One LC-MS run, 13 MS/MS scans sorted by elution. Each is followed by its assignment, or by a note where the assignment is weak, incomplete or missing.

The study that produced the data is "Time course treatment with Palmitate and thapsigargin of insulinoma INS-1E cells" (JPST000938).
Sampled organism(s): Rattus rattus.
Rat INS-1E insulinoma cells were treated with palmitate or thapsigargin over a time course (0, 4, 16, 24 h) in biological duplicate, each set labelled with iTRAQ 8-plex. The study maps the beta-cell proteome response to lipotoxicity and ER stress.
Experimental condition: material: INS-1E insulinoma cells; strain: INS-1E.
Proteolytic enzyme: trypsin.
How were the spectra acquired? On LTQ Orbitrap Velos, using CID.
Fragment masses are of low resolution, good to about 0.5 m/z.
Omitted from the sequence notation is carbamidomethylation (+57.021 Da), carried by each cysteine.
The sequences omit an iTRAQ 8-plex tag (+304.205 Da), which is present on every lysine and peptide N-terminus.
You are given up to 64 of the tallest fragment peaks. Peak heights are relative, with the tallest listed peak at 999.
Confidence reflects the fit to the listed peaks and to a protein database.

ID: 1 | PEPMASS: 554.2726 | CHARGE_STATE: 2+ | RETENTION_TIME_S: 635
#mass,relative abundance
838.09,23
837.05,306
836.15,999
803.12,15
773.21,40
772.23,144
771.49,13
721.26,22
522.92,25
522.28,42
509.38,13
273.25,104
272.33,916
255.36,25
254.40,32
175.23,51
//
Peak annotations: 175.23 = y1 +R, 272.33 = y2 +P, 509.38 = b2 +GM(ox), 721.26 = b4 +PD, 836.15 = b5 +D, 254.40 = y2-H2O, 837.05 = b5 iso1
Leading candidate: GM(ox)PDDPR - medium

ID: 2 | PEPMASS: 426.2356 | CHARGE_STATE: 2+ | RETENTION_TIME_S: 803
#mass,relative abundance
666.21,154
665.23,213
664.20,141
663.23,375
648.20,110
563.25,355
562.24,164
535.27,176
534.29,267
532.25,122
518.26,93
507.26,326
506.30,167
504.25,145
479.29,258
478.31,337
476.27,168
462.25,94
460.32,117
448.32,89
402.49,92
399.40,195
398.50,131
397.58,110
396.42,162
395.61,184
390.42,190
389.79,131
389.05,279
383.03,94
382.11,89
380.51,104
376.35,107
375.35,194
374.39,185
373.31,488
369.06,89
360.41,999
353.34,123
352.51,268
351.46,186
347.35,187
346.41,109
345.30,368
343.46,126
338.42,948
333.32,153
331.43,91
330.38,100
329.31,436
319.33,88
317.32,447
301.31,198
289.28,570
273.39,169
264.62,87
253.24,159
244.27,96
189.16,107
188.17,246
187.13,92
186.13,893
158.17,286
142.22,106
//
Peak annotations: nothing assigned
Leading candidate: not identified

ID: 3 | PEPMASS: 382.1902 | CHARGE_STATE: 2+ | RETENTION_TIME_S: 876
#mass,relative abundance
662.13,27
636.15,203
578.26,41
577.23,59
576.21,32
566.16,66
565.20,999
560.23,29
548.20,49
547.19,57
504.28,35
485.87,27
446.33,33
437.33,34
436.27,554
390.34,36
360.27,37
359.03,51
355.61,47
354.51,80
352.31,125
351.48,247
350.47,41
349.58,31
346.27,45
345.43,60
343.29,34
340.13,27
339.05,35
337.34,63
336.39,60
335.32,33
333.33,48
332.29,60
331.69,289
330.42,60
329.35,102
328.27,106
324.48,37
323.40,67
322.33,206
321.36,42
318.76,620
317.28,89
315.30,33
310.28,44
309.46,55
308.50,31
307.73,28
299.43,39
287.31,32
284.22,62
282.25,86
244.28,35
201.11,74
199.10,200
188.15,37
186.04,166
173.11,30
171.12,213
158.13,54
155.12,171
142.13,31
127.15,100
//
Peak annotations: nothing assigned
Leading candidate: unassigned

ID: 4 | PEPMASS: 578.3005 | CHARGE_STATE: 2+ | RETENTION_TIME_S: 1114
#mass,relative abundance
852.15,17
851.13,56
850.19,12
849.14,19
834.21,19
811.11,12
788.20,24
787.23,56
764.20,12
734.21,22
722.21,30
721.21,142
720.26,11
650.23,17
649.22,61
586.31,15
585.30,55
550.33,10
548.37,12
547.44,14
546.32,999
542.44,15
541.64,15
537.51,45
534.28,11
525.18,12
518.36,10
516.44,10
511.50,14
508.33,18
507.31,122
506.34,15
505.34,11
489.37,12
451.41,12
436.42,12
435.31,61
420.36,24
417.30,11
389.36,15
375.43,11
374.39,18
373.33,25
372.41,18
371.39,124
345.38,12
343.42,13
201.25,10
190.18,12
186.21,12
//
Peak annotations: 435.31 = y3 +LM(ox)R, 649.22 = y5 +VD, 507.31 = b2 +SD, 721.21 = b4 +VD, 436.42 = y3 iso1, 508.33 = b2 iso1, 650.23 = y5 iso1, 722.21 = b4 iso1
Leading candidate: SDVDLM(ox)R - medium

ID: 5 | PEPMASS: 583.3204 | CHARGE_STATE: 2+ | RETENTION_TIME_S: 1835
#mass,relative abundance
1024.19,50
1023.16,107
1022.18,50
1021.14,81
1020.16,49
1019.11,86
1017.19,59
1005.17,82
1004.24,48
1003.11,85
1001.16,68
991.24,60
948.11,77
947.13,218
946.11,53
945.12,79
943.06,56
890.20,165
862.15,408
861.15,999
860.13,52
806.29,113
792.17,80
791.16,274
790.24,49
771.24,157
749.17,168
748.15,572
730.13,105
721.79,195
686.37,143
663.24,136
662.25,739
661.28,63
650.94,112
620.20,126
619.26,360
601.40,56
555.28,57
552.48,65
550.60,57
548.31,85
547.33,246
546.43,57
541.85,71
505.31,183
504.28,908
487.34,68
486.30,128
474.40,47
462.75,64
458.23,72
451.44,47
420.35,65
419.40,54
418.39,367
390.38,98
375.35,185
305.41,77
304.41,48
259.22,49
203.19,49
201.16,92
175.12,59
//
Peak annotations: 175.12 = y1 +R, 375.35 = y3 +VT, 504.28 = y4 +E, 619.26 = y5 +D, 748.15 = y6 +E, 418.39 = b1 +I, 547.33 = b2 +E, 662.25 = b3 +D, 791.16 = b4 +E, 890.20 = b5 +V, 259.22 = y2-NH3, 486.30 = y4-H2O, 601.40 = y5-H2O, 390.38 = a1, 419.40 = b1 iso1, 505.31 = y4 iso1, 548.31 = b2 iso1, 620.20 = y5 iso1, 663.24 = b3 iso1, 749.17 = y6 iso1, 792.17 = b4 iso1
Leading candidate: IEDEVTR - fairly high

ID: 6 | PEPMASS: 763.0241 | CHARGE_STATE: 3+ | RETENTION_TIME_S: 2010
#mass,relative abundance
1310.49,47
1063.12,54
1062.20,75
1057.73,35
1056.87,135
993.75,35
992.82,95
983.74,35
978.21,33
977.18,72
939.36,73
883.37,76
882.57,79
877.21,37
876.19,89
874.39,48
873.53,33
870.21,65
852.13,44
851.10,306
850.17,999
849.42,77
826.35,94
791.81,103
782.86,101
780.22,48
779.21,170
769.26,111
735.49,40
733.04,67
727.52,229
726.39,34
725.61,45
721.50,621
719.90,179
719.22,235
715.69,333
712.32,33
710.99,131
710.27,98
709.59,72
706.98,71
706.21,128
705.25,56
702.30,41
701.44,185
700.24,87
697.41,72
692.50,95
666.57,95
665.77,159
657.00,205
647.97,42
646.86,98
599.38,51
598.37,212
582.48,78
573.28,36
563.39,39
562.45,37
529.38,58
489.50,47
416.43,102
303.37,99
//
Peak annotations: nothing assigned
Leading candidate: no confident match

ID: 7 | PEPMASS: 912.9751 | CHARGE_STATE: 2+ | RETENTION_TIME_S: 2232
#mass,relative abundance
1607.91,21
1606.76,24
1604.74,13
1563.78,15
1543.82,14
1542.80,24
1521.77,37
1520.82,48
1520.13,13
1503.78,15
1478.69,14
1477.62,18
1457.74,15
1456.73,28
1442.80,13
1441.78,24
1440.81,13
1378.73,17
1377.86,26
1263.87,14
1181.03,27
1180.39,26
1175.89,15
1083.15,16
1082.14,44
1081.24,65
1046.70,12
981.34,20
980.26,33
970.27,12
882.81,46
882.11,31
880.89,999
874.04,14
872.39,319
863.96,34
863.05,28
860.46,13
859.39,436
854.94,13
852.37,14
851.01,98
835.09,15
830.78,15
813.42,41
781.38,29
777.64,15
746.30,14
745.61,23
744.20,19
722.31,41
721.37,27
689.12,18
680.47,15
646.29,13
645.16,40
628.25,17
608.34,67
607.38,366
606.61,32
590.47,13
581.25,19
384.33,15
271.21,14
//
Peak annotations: nothing assigned
Leading candidate: not identified

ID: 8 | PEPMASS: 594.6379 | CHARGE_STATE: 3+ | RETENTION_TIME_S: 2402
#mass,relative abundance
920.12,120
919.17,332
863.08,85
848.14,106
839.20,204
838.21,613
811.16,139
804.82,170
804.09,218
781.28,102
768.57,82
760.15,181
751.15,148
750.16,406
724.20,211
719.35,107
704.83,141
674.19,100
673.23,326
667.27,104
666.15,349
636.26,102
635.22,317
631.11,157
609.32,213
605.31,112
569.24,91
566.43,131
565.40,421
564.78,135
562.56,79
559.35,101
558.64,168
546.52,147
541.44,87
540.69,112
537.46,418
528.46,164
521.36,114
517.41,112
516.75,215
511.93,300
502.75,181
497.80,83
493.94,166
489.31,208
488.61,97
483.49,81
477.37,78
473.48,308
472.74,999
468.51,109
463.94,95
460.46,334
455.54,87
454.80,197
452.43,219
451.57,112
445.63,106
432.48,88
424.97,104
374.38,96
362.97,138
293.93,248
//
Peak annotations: 635.22 = y6, 750.16 = y7 +D, 477.37 = b2 +TA, 605.31 = b3 +Q, 919.17 = b7, 460.46 = b7^2+, 631.11 = b11^2+, 704.83 = b12^2+ +F, 565.40 = b9-H2O^2+, 636.26 = y6 iso1, 751.15 = y7 iso1, 920.12 = b7 iso1
Leading candidate: TAQAGDALDGGFQAR - medium

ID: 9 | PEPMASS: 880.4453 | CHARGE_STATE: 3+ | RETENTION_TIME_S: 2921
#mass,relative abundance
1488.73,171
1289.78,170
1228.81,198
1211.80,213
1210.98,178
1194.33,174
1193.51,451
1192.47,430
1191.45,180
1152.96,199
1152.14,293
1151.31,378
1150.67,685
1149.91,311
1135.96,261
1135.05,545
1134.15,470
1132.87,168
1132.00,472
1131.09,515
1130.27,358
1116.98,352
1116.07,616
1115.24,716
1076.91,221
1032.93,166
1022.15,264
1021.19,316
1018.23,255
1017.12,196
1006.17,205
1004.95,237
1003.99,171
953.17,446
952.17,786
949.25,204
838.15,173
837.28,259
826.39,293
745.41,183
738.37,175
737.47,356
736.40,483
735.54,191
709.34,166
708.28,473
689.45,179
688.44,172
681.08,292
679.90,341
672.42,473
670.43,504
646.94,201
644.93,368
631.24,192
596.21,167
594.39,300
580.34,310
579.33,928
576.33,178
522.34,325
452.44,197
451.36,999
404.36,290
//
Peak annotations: nothing assigned
Leading candidate: unknown

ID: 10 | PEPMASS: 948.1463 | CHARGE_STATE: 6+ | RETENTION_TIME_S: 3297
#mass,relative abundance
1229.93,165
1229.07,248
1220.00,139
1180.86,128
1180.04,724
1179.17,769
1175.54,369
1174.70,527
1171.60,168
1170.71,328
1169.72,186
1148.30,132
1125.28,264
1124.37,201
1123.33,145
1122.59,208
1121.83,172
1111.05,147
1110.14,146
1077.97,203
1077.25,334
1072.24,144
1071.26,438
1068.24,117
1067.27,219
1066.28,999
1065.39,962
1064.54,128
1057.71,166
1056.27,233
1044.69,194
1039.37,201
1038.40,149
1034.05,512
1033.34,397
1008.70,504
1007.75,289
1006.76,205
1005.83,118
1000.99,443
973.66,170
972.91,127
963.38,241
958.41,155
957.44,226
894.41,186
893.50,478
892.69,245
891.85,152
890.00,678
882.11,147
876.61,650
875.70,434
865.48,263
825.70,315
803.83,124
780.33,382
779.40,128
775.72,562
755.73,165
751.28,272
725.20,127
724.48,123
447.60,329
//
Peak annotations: nothing assigned
Leading candidate: no reliable match

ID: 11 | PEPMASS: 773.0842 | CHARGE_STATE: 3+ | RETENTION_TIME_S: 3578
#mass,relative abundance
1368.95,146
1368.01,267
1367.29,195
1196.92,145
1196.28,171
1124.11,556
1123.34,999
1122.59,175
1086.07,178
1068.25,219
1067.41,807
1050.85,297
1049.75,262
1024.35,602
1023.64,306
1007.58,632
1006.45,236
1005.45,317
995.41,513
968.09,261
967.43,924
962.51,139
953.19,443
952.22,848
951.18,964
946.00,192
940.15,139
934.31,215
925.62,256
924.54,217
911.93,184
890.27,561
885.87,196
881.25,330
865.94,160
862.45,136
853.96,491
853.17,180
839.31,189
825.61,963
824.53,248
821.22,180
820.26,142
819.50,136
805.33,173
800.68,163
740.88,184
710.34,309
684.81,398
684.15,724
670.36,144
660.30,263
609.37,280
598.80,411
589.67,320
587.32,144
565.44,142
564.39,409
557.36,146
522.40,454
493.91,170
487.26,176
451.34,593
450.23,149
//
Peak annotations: nothing assigned
Leading candidate: not identified

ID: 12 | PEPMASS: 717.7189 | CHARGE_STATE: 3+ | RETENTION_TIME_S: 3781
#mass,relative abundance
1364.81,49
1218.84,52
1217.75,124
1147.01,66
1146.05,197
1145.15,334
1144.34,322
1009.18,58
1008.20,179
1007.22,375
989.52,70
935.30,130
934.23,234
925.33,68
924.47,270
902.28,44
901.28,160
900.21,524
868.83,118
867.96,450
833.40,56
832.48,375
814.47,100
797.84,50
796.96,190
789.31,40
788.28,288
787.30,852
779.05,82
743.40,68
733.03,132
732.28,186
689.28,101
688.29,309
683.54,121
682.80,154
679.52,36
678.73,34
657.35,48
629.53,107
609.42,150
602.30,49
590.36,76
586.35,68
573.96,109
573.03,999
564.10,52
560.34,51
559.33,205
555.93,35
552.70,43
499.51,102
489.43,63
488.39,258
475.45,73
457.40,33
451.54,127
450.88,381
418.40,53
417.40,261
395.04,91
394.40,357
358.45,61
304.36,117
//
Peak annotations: nothing assigned
Leading candidate: not identified

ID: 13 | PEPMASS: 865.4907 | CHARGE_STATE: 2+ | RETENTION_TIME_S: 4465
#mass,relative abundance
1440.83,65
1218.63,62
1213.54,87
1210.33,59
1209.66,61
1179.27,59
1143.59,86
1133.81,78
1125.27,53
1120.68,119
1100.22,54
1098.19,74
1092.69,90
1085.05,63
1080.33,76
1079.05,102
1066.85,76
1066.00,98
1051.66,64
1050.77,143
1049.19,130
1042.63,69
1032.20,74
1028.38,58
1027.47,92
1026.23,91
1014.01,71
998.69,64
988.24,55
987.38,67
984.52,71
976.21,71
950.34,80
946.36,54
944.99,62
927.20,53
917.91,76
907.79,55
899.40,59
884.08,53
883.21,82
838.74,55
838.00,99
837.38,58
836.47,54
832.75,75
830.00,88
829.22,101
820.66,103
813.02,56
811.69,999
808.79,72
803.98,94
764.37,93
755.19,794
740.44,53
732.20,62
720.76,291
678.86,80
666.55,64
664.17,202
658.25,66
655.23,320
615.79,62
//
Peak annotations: 658.25 = y6
Leading candidate: ASVAVDPQPSVVTR - very low; else RHLTSQWARGGR via the M+1 peak - very low
More than one sequence is compatible with the scan.